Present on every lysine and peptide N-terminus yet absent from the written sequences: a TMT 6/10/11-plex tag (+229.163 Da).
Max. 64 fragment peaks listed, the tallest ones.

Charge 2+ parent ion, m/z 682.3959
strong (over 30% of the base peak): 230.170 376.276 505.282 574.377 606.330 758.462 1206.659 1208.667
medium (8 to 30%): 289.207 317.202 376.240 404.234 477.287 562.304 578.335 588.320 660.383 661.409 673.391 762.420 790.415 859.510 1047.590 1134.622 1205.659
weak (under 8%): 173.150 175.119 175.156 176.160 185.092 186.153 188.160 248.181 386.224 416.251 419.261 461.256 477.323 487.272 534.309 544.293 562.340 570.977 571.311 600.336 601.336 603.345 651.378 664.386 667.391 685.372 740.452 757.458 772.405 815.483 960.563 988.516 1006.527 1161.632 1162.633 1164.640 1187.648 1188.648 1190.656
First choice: SSTTPSPTK (99%)
Elemental formula: C53[13C]8H104N12[15N]2O20
Calculated mass: 1362.7760 Da
Mass error: +0.9 ppm
Intensity explained: 69%
Order not fixed by the main ion series: none
Peak assignments:
internal PS	185.092
intact tag	230.170
a1	289.207
b1	317.202
a2	376.240
y1	376.276
b2-H2O	386.224
b2	404.234
a3	477.287
y2	477.323
b3-H2O	487.272
b3	505.282
y3	574.377
a4	578.335
b4-H2O	588.320
b4	606.330
y4	661.409
parent-H2O++	673.391
b5-H2O	685.372
y5-H2O	740.452
y5	758.462
a6	762.420
b6-H2O	772.405
b6	790.415
y6	859.510
y7	960.563
b8	988.516
y8	1047.590

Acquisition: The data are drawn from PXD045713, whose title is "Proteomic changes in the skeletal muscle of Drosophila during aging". Sample species: Drosophila melanogaster. Conditions of this sample: run type: fraction series; strain: w1118; material: thorax (skeletal muscle), male; mixed conditions: age 1 week and 8 weeks; fraction: 15. The protein sample was treated with trypsin for digestion. The fragmentation method was HCD, and the measurements were made on Orbitrap Fusion.